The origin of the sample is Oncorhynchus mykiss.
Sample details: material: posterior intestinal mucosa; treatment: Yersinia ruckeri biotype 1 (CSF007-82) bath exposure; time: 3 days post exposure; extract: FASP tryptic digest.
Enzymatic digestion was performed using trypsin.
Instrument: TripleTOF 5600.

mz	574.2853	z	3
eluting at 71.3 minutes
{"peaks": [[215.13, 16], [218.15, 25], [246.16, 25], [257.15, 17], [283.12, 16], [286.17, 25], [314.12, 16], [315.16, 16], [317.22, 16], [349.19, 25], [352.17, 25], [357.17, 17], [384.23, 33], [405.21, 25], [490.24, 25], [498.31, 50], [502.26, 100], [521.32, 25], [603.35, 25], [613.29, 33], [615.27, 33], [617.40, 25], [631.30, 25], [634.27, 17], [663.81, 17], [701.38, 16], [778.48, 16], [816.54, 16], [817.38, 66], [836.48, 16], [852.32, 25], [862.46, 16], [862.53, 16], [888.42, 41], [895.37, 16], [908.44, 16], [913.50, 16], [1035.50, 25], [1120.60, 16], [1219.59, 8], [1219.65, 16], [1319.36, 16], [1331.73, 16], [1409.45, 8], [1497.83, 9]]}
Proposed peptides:
1) TAESIIAFAWEPNGSK (90%)
Calculated mass: 1719.8468 Da
Precursor error: -7.4 ppm
Cleavages seen: 7 of 15
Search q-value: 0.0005
From protein: Eukaryotic translation initiation factor 3 subunit B (EIF3B, A0A8K9UG55)
Protein positions: 439-454
Residues whose order the peaks leave open: T1-I5, I6-A7, N13-K16
Ions assigned:
mz,ion
405.21,y4
631.30,y6
817.38,y7
888.42,y8
1035.50,y9
502.26,b5
1219.59,b11
613.29,y6-18